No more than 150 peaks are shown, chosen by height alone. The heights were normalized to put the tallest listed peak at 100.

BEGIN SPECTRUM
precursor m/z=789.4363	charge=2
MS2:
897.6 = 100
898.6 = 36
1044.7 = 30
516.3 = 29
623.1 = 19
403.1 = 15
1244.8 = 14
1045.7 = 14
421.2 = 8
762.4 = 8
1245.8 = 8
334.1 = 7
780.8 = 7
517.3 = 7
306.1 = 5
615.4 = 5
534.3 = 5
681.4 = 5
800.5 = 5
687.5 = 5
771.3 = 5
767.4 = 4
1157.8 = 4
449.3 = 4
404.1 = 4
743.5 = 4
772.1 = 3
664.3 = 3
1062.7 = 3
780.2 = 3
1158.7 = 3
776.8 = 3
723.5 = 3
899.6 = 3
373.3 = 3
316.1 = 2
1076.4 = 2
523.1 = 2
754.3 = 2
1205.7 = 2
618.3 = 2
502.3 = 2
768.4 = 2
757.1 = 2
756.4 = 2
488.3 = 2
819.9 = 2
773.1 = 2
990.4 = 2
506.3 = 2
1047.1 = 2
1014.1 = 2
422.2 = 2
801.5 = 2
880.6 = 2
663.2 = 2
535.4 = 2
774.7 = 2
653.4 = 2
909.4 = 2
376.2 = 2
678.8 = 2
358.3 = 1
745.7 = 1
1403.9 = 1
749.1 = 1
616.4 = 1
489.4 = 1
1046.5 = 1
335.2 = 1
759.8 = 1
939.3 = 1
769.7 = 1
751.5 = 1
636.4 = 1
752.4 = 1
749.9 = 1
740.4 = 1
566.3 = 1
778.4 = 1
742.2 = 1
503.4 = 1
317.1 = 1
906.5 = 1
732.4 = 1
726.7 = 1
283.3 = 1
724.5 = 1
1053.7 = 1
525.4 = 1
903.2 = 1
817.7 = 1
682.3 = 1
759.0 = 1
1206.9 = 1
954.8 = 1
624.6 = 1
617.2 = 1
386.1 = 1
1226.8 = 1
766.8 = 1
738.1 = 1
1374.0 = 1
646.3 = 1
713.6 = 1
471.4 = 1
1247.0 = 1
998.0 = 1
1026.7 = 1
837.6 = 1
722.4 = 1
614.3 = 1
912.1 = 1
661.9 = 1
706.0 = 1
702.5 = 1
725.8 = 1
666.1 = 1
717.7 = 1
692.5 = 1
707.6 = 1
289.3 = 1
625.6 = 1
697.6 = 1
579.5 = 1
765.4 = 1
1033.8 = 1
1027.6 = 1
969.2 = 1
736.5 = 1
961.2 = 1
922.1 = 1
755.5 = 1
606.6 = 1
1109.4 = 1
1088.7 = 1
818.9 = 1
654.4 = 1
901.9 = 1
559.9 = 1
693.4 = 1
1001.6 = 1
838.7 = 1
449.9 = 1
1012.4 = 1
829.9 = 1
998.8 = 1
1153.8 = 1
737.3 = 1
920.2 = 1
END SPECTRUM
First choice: [+57.0215]-FESLFPGKLEVVR, favoured, 65% or FE[+57.0215]SLFPGKLEVVR, outside chance, 10%
Localization is not certain.
Peak assignments for the leading candidate: [(897.6, "y(8)"), (898.6, "y(8) M+1"), (1044.7, "y(9)"), (516.3, "b(4)-H2O"), (623.1, "y(11)²⁺"), (403.1, "b(3)-H2O"), (1244.8, "y(11)"), (1045.7, "y(9) M+1"), (421.2, "b(3)"), (1245.8, "y(11) M+1"), (334.1, "b(2)"), (615.4, "y(5)"), (534.3, "b(4)"), (681.4, "b(5)"), (800.5, "y(7)"), (687.5, "y(12)²⁺"), (1157.8, "y(10)"), (449.3, "y(8)²⁺"), (404.1, "b(3)-H2O M+1"), (743.5, "y(6)"), (664.3, "b(5)-NH3"), (1158.7, "y(10) M+1"), (373.3, "y(3)"), (316.1, "b(2)-H2O"), (1205.7, "b(10)"), (502.3, "y(4)"), (422.2, "b(3) M+1"), (801.5, "y(7) M+1"), (535.4, "b(4) M+1"), (616.4, "y(5) M+1"), (682.3, "b(5) M+1"), (1206.9, "b(10) M+1")]

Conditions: Material from Mus musculus was analysed. The study identifies proteins that associate with PDZD8 in mouse neuroblastoma Neuro2A cells. FLAG-PDZD8 complexes were immunopurified from cells stably expressing FLAG-PDZD8 or a control vector, and peptides found in the control were subtracted to define PDZD8 interactors. Recorded for this sample: strain: Neuro2A; material: cells; extract: FLAG immunoprecipitate. The proteins underwent trypsin digestion. Instrument = LTQ Orbitrap. MS2 resolution: low (0.5 m/z tolerance).